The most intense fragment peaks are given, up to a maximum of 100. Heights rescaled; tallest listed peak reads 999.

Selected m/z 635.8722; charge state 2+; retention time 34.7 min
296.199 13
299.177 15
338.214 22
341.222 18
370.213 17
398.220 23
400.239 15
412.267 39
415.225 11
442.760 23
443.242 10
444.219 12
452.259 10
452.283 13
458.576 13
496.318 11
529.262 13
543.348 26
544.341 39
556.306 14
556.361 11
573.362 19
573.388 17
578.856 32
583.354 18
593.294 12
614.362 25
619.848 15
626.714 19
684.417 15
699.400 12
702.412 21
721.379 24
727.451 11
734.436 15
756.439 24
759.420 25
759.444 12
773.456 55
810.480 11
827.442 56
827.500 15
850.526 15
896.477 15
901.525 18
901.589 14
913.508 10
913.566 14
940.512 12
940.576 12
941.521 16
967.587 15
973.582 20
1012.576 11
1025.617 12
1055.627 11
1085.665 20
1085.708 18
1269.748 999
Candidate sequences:
- (cam)-GAIAKAEEILAK (prob. 35%)
Neutral mass: 1269.730 Da
Peaks accounted for: 573.362 -> y5, 702.412 -> y6 +E, 773.456 -> y7 +A, 901.525 -> y8 +K, 1085.665 -> y10 +IA, 543.348 -> y10^2, 578.856 -> y11^2 +A, 299.177 -> b3 +(cam)-GAI, 370.213 -> b4 +A, 827.442 -> b8, 940.512 -> b9 +I, 442.760 -> y8-NH3^2

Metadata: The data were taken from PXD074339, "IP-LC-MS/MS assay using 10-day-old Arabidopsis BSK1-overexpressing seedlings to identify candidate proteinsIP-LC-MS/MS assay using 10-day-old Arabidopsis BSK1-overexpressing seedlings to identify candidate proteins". The material is from Arabidopsis thaliana. Experimental condition: material: seedlings; time: 10 days; extract: anti-GFP immunoprecipitation. Proteins were cut into peptides with trypsin. Precursors were fragmented using CID; instrument: timsTOF Pro.